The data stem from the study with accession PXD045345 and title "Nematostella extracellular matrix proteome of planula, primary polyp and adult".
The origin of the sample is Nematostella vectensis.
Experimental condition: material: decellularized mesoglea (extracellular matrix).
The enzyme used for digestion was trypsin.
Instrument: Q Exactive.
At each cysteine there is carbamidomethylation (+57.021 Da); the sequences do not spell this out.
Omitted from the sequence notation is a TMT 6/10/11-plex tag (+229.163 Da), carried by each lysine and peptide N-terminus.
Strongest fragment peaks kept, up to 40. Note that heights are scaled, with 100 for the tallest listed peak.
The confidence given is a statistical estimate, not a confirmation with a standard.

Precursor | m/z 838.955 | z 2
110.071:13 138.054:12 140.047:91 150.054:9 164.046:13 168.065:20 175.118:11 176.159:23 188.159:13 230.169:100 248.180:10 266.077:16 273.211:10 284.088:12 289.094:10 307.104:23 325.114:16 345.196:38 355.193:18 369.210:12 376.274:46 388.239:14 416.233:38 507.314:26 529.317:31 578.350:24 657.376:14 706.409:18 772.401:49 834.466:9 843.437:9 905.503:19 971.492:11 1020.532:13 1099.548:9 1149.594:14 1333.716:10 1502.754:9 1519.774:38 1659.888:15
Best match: DALQN[Deamidated]AQQAMK (confident)
Mods: deamidation on N5
Calculated monoisotopic mass: 1675.8969 Da
Cleavages seen: 10 of 10
Protein match: Calponin-homology (CH) domain-containing protein (NEMVEDRAFT_v1g239614, A7RNL3)
Position in protein: 541-551
Stretches of unproven order: none
Identified fragments:
110.071 13 ?
138.054 12 ?
140.047 91 ?
150.054 9 ?
164.046 13 ?
168.065 20 ?
175.118 11 ?
176.159 23 ?
188.159 13 ?
230.169 100 tag ion
248.180 10 ?
266.077 16 ?
273.211 10 ?
284.088 12 ?
289.094 10 ?
307.104 23 ?
325.114 16 ?
345.196 38 b1+
355.193 18 ?
369.210 12 ?
376.274 46 y1+
388.239 14 a2+
416.233 38 b2+
507.314 26 y2+
529.317 31 b3+
578.350 24 y3+
657.376 14 b4+
706.409 18 y4+
772.401 49 b5+
834.466 9 y5+
843.437 9 b6+
905.503 19 y6+
971.492 11 b7+
1020.532 13 y7+
1099.548 9 b8+
1149.594 14 ?
1333.716 10 ?
1502.754 9 ?
1519.774 38 ?
1659.888 15 ?